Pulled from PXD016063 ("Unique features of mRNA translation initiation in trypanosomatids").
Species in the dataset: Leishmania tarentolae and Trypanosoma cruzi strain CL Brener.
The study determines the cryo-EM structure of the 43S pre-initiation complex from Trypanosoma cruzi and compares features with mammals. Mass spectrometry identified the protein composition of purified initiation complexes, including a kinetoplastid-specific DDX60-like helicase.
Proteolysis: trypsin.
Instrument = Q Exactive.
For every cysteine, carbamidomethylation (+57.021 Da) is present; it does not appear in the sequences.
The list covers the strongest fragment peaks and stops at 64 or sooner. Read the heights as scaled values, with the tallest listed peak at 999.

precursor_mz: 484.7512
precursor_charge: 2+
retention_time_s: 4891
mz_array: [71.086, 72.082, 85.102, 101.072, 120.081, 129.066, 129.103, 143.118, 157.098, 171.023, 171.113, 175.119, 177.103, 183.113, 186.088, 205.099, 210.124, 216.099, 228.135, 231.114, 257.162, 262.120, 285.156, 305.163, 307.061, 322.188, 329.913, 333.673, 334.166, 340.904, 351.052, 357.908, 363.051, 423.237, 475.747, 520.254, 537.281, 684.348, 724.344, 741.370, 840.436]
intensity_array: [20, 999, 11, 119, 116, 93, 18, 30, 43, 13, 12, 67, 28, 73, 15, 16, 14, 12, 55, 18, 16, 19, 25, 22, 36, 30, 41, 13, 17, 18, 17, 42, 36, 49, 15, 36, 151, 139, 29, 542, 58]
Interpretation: GAVGFNTFR
Est. probability: 0.99
Mods: none
Precursor mass error: +0.3 ppm
Backbone bonds with an ion: 7 of 8
Residues whose order the peaks leave open: G1-A2
Interpreted peaks: immonium V (72.082) | y6 (741.370) | y4 (537.281) | y5 (684.348) | a2 (101.072) | immonium F (120.081) | b2 (129.066) | y1 (175.119) | y7 (840.436) | b3 (228.135) | y3 (423.237) | internal-VG (157.098) | y4-NH3 (520.254) | y2 (322.188) | internal-AV-CO (143.118) | y6-NH3 (724.344) | internal-GF-CO (177.103) | b4 (285.156) | y2-NH3 (305.163) | internal-FN (262.120) | internal-VG-CO (129.103) | y5-NH3^2 (334.166) | a4 (257.162) | internal-GF (205.099) | prec-H2O^2 (475.747) | b3-H2O (210.124) | y5-H2O^2 (333.673) | internal-NT (216.099) | internal-AV (171.113)